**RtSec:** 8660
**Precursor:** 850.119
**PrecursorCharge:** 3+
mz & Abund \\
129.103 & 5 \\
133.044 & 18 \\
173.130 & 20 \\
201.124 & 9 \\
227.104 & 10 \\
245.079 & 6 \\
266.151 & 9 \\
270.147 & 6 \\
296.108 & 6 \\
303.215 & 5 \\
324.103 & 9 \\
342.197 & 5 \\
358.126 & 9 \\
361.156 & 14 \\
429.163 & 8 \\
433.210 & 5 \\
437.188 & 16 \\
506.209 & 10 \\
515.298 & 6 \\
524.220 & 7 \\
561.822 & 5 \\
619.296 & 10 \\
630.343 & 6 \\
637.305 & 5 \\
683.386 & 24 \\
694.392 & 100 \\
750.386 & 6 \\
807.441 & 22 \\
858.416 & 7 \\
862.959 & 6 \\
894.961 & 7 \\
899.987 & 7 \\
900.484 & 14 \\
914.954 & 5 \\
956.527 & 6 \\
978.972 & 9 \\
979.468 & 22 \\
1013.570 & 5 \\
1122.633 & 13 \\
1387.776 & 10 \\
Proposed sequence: SIC[+57.0215]YLLGQPEPPAPGTALPAPDRK
Certainty: probable, 90%
Modifications: carbamidomethylation on C3; Calculated mass: 2547.3155 Da; Explained intensity: 80%; Cleavages seen: 11 of 23; Protein: E3 ubiquitin-protein ligase RNF123 (RNF123, Q5XPI4); Species: Homo sapiens; Residues the ladder does not order: S1-I2, G7-Q8, P9-E10, P11-A13, P14-L18, P19-A20, P21-D22, R23-K24
Identified fragments: {"y2": 303.215, "y4": 515.298, "y6": 683.386, "y6²⁺": 342.197, "y11": 1122.633, "y11²⁺": 561.822, "y14": 1387.776, "y14²⁺": 694.392, "y16²⁺": 807.441, "y18²⁺": 899.987, "y19²⁺": 956.527, "b2": 201.124, "b3": 361.156, "b4": 524.220, "b5": 637.305, "b6": 750.386, "y1-H2O": 129.103, "y17-NH3²⁺": 862.959, "b4-H2O": 506.209, "b5-H2O": 619.296, "a2": 173.130, "internal-PE": 227.104, "internal-PPA": 266.151, "internal-C[+57.0215]Y-CO": 296.108, "internal-C[+57.0215]Y": 324.103, "internal-IC[+57.0215]Y": 437.188, "imm(C(cam))": 133.044, "y18²⁺+i": 900.484}

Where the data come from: The material is from Homo sapiens. Sample details: method: Q Exactive, LC-MS/MS. Peptides were produced with trypsin as the protease. Fragmentation mode: HCD.